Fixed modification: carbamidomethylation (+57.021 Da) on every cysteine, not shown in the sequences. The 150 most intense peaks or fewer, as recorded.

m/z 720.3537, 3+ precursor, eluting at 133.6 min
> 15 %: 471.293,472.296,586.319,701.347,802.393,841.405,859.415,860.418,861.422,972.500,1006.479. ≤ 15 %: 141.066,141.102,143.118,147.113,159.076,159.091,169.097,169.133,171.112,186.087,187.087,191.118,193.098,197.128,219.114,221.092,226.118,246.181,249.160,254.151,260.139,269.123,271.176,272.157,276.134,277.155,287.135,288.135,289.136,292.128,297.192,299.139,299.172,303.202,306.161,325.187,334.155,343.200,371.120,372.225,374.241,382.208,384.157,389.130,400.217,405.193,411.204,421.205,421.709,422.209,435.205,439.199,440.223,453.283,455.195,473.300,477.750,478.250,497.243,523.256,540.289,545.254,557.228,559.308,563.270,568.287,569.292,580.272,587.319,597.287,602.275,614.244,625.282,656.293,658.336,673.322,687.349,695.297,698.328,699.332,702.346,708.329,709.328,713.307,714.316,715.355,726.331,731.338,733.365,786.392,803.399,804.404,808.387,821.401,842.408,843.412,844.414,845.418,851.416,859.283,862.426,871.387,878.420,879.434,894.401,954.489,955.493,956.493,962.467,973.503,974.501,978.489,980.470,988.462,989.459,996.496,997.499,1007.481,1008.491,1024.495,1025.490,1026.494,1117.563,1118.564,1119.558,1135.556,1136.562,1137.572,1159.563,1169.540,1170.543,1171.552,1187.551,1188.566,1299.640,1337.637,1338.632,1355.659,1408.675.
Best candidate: GAGLTWFAGYYLGTDDPAGVK (prob. 99%)
Modifications: none | Calculated mass: 2158.0371 Da | Share of listed intensity explained: 84% | Cleavages seen: 16 of 20 | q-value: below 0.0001 | From protein: Porin (Bd0425, Q6MQN6) | Residues: 198-218 | Taxon: Bdellovibrio bacteriovorus
Ion assignments:
859.415,y9
471.293,y5
860.418,y9 M+1
841.405,y9-H2O
472.296,y5 M+1
972.500,y10
802.393,y8
861.422,y9 M+2
586.319,y6
701.347,y7
1006.479,b10-H2O
954.489,y10-H2O
973.503,y10 M+1
271.176,a4
303.202,y3
842.408,y9-H2O M+1
843.412,y9-H2O M+2
325.187,int(PAGV)
288.135,int(TW)
1024.495,b10
803.399,y8 M+1
1007.481,b10-H2O M+1
1169.540,b11-H2O
587.319,y6 M+1
702.346,y7 M+1
186.087,b3
955.493,y10-H2O M+1
226.118,int(PAG)
249.160,int(YL-CO)
421.205,y9-H2O++
1135.556,y11
147.113,y1
159.091,W immonium
568.287,y11++
260.139,int(TW-CO)
1170.543,b11-H2O M+1
143.118,int(GL-CO)
299.172,b4
844.414,y9-H2O M+3
306.161,int(WF-CO)
715.355,b7-H2O
400.217,b5
804.404,y8 M+2
382.208,b5-H2O
292.128,int(AGY)
1025.490,b10 M+1
219.114,int(FA)
276.134,int(FAG)
374.241,y4
372.225,a5
1136.562,y11 M+1
289.136,int(TW) M+1
1187.551,b11
435.205,int(TWF)
473.300,y5 M+2
171.112,int(GL)
478.250,y10-H2O++ M+1
477.750,y10-H2O++
1008.491,b10-H2O M+2
1171.552,b11-H2O M+2
384.157,int(GYY)
334.155,int(WF)
439.199,int(FAGY)
862.426,y9 M+3
159.076,int(GT)
421.709,y9-H2O++ M+1
169.097,int(PA)
389.130,int(GTDD)
974.501,y10 M+2
1355.659,y13
191.118,int(FA-CO)
455.195,int(AGYY)
277.155,int(YL)
246.181,y2
343.200,int(AGLT)
1337.637,y13-H2O
786.392,b8-H2O
193.098,int(GY-CO)
978.489,y18-H2O++
996.496,a10
733.365,b7
1408.675,y14-H2O
405.193,int(WFA)
221.092,int(GY)
956.493,y10-H2O M+2
141.102,int(PA-CO)
1137.572,y11 M+2
1026.494,b10 M+2
997.499,a10 M+1
497.243,int(GYYL)
1159.563,a11
422.209,y9-H2O++ M+2
1338.632,y13-H2O M+1
141.066,int(GT-H2O)

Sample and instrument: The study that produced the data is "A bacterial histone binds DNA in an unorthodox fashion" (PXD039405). Conditions of this sample: organism: Bdellovibrio bacteriovorus; material: cells; extract: whole cell extract; method: Q Exactive, HCD, 120 min gradient. Proteins were proteolysed with trypsin. Note that fragmentation was by HCD.